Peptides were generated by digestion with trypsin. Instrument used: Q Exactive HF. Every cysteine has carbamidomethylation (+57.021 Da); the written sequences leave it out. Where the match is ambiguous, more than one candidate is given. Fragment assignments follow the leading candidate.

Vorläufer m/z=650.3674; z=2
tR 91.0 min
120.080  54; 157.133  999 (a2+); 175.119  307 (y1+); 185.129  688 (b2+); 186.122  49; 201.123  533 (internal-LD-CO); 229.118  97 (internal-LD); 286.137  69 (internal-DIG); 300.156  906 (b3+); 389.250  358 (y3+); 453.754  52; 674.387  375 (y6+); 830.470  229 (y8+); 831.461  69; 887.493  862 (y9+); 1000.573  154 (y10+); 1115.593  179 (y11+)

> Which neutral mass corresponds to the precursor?
1298.720 Da = 2 × (m/z − 1.00728).

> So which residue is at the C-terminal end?
Arginine (R)

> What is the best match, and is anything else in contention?
ALDIGGVGLDTLR - near certain

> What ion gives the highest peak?
Identity of m/z 157.133: a2+ - the first 2 residues (AL), charge 1+, minus CO.

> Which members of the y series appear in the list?
y1, y3, y6, y8, y9, y10 and y11.

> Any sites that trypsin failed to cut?
It has none.